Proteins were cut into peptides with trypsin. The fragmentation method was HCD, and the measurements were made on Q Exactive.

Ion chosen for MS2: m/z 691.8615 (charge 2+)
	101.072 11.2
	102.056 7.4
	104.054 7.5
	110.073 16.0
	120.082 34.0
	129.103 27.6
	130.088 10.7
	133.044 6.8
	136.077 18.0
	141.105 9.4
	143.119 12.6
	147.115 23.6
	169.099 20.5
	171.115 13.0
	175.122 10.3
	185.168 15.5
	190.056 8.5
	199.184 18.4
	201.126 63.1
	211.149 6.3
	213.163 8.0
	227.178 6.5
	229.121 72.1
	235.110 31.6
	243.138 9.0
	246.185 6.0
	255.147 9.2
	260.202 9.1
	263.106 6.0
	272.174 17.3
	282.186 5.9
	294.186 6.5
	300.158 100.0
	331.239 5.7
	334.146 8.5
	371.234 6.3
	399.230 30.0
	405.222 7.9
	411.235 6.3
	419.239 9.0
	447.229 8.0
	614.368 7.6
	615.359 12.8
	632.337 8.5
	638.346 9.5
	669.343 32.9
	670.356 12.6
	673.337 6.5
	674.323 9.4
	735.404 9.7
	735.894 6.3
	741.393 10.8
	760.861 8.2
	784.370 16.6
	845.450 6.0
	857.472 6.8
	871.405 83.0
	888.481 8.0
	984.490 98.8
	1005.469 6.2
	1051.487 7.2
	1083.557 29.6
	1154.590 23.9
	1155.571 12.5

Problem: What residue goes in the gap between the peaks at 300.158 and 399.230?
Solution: Measured gap 99.072 versus residue mass 99.068: a match to valine (V).

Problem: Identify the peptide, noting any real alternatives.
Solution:
#1 DIAVISDSYFPR, almost certain

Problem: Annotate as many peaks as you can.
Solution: 175.122 [y1], 272.174 [y2], 669.343 [y5], 784.370 [y6], 871.405 [y7], 984.490 [y8], 1083.557 [y9], 1154.590 [y10], 229.121 [b2], 300.158 [b3], 399.230 [b4], 255.147 [y2-NH3], 201.126 [a2], 371.234 [a4], 143.119 [internal-AV-CO], 171.115 [internal-AV], 185.168 [internal-VI-CO], 213.163 [internal-VI], 120.082 [immonium F], 136.077 [immonium Y]

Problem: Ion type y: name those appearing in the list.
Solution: y1, y2, y5, y6, y7, y8, y9 and y10.

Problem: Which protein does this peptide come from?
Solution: Laminin subunit gamma-1 (LAMC1, P11047), residues 546 to 557.

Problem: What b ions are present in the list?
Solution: b2, b3 and b4.

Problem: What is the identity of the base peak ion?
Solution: The annotation at m/z 300.158 is b3, which stands for the first 3 residues (DIA), charge 1+.